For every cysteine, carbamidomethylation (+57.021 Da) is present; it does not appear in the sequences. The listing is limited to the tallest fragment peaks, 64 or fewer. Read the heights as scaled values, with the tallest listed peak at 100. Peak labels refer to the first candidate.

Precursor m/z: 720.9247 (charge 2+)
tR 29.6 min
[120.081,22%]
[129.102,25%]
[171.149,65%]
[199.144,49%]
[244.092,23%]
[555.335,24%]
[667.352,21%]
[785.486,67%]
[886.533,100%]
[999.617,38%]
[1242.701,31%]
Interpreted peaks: 785.486 y8, 886.533 y9, 999.617 y10, 1242.701 y12, 199.144 b2, 129.102 y1-H2O, 171.149 a2, 244.092 int. EN
Peptide call: VVENLTGGVAQLLK 0.90
Modifications: none; Molecular formula: C64H113N17O20; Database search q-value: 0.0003; Measured neutral mass: 1439.835 Da; Residues whose order the peaks leave open: E3-N4, G7-K14

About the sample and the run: Experimental condition: material: biological traces on historical clothing; extract: SDS-PAGE single band, trypsin digest. Proteins were cut into peptides with trypsin. Spectra from Orbitrap Astral.